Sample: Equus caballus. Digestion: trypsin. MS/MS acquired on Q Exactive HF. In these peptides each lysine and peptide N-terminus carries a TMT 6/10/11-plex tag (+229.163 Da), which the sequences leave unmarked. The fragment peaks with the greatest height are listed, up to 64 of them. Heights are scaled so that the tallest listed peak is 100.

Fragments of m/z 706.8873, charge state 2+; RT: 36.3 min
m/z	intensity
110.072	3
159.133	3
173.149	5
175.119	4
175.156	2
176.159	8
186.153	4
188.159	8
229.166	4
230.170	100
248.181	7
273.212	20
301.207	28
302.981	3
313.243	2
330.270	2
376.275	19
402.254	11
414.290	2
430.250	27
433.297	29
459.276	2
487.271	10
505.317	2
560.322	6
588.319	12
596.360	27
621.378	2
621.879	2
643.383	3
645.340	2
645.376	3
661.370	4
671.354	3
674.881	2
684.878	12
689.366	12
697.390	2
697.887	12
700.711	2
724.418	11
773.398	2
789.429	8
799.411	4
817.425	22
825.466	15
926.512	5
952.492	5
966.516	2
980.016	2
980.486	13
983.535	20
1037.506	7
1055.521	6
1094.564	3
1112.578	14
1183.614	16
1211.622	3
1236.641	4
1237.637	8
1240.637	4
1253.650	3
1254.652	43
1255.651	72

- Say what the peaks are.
  376.275 -> y1 +K, 433.297 -> y2 +G, 596.360 -> y3 +Y, 724.418 -> y4 +Q, 825.466 -> y5 +T, 926.512 -> y6 +T, 983.535 -> y7 +G, 1112.578 -> y8 +E, 301.207 -> b1 +A, 430.250 -> b2 +E, 487.271 -> b3 +G, 588.319 -> b4 +T, 689.366 -> b5 +T, 817.425 -> b6 +Q, 980.486 -> b7 +Y, 1037.506 -> b8 +G, 966.516 -> y7-NH3, 1094.564 -> y8-H2O, 671.354 -> b5-H2O, 799.411 -> b6-H2O, 273.212 -> a1, 402.254 -> a2, 459.276 -> a3, 560.322 -> a4, 661.370 -> a5, 789.429 -> a6, 952.492 -> a7, 697.887 -> p-H2O++, 230.170 -> tag ion

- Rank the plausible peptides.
  AEGTTQYGK, probability 99%

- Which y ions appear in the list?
  y1, y2, y3, y4, y5, y6, y7 and y8.

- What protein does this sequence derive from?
  Ryanodine receptor 1 (RYR1, A0A3Q2ID92), residues 653 to 661; it is shared, with other genes numbering 1.

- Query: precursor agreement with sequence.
  -8.0 ppm, based on a calculated m/z of 706.8929.